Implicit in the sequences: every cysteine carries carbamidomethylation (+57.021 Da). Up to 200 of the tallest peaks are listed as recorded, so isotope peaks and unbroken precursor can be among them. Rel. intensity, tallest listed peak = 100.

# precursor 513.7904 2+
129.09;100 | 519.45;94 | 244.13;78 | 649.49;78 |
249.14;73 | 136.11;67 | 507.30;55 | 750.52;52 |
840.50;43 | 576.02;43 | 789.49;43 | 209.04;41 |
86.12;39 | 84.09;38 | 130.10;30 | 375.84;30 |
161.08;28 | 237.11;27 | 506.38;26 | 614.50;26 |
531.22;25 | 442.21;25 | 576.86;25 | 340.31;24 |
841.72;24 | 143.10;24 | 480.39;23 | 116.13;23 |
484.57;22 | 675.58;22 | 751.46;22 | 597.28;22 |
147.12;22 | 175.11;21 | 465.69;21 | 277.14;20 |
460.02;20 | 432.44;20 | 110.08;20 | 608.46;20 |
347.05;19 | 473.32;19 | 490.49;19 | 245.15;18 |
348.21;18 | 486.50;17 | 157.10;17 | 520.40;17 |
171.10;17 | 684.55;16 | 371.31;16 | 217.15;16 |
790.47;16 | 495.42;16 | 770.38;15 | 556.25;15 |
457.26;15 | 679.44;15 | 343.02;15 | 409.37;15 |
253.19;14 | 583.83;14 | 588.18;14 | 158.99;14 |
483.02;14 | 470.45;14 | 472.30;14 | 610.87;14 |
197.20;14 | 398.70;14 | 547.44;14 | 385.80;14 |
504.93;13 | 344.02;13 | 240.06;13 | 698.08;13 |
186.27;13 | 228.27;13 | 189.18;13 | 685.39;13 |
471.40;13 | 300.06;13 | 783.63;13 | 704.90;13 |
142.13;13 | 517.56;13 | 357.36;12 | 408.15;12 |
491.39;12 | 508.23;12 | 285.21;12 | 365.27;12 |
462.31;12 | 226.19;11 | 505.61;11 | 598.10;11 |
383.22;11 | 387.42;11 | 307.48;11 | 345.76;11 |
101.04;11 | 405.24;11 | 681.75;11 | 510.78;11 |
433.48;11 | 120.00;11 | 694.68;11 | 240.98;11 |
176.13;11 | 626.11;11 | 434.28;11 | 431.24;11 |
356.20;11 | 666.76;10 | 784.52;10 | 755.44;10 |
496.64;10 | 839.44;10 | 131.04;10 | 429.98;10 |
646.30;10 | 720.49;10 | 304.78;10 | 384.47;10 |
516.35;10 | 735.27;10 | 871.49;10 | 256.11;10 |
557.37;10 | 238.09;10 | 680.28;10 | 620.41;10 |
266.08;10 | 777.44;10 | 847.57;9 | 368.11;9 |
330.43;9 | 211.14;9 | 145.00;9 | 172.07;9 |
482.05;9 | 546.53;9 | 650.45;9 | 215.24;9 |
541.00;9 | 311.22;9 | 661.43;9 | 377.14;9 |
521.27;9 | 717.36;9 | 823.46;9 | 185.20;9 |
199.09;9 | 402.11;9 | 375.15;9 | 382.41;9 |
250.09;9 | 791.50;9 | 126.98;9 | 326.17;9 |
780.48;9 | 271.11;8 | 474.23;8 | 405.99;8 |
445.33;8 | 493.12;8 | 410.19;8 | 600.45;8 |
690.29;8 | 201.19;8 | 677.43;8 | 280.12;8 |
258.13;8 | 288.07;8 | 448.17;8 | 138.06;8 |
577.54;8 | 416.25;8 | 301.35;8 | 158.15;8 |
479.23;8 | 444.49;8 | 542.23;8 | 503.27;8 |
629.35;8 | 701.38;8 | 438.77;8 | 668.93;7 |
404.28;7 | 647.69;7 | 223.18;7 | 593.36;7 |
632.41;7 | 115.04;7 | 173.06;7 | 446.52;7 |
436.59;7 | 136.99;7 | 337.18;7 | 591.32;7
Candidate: YLAAHQVPK (very high, 99%)
Mods: none
Elemental formula: C48H75N13O12
Intensity explained: 16%
Backbone bonds with an ion: 6 of 8
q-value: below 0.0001
Protein match: Uncharacterized protein (TGME49_263540, S8F898)
Taxon: Toxoplasma gondii
Marked peaks: Imm-L/I (86.12), Imm-H (110.08), y1-H2O (129.09), y1 (147.12), y2 (244.13), a2 (249.14), b2 (277.14), parent-H2O++ (504.93), b5 (556.25), y5-NH3 (591.32), y5 (608.46), y6 (679.44), y7 (750.52), y7 isotope (751.46)

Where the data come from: Sample source (organism): Toxoplasma gondii. Digestion protease: trypsin. Acquisition was done on Orbitrap Eclipse. Expect fragment mass errors of up to 0.5 m/z.